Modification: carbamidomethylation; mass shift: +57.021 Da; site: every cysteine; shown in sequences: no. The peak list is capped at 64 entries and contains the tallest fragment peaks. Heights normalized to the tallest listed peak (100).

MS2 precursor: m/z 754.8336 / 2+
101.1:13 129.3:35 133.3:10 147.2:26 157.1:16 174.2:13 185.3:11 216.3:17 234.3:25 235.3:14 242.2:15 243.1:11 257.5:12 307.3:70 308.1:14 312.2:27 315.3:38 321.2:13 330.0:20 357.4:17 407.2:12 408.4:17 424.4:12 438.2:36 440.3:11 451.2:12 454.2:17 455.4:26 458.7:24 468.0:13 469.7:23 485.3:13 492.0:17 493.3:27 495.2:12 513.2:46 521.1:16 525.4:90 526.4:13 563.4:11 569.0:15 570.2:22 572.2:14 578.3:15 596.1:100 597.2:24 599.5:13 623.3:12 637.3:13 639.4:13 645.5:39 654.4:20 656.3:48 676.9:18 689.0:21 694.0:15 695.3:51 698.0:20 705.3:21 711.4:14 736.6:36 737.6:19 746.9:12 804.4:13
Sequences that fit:
* NSQQNNQVASMCK (prob. 0.99)
Modified residues: only the fixed ones | Chemical formula: C57H97N21O23S2 | Calculated mass: 1507.6508 Da | Precursor error: +1.2 ppm | Share of listed intensity explained: 40% | Backbone bonds with an ion: 10 of 12 | Source protein: Glomulin (Glmn, Q8BZM1) | Location: 524-536 | Taxon: Mus musculus | Neutral mass: 1507.653 Da
Peak identities:
596.1	y5
525.4	y4
307.3	y2
695.3	y6
438.2	y3
129.3	y1-H2O
312.2	b3-H2O
147.2	y1
597.2	y5 isotope
698.0	y12++
330.0	b3
654.4	y11++
578.3	y5-H2O
572.2	b5
174.2	a2
526.4	y4 isotope
440.3	b4-H2O

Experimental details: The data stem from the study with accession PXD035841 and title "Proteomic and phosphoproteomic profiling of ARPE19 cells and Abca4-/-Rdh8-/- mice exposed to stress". Species listed for the study: Homo sapiens and Mus musculus. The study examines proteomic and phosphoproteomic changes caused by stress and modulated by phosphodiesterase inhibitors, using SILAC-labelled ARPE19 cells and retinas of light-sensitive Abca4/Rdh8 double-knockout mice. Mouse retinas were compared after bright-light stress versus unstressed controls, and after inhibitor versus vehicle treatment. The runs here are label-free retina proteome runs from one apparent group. Sample details: genotype: Abca4-/-Rdh8-/- double knockout; material: retina. The proteins had been digested by trypsin. Instrument: Orbitrap Fusion Lumos, HCD. The fragment scans are low resolution (about ±0.5 m/z).